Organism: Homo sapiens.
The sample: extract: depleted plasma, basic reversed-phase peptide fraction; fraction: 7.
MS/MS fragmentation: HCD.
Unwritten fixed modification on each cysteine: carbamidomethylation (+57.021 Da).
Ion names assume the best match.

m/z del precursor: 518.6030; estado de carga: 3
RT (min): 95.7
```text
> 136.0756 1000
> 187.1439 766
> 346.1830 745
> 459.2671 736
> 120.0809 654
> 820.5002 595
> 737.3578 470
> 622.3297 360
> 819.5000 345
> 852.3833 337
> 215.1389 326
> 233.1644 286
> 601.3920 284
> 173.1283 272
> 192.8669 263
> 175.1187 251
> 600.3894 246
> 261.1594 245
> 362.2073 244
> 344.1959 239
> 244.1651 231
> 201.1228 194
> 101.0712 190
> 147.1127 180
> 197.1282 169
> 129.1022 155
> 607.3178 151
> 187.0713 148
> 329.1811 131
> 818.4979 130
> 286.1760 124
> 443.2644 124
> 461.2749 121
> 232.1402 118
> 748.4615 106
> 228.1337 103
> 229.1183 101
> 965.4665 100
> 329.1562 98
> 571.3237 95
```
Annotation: 175.1187 (y1); 232.1402 (y2); 346.1830 (y3); 459.2671 (y4); 622.3297 (y5); 737.3578 (y6); 852.3833 (y7); 965.4665 (y8); 261.1594 (b2); 362.2073 (b3); 461.2749 (b4); 329.1562 (y3-NH3); 344.1959 (b3-H2O); 443.2644 (b4-H2O); 571.3237 (b5-H2O); 233.1644 (a2); 173.1283 (internal-TV-CO); 201.1228 (internal-TV); 228.1337 (internal-VQ); 229.1183 (internal-LD); 329.1811 (internal-TVQ); 101.0712 (Imm-Q); 120.0809 (Imm-F); 136.0756 (Imm-Y)
Match: IFTVQLDDYLNGR
Posterior probability: 99%
Other candidates: none in contention
Calculated mass: 1552.7886 Da
Bonds covered: 11 of 12
From protein: Gelsolin (GSN, P06396)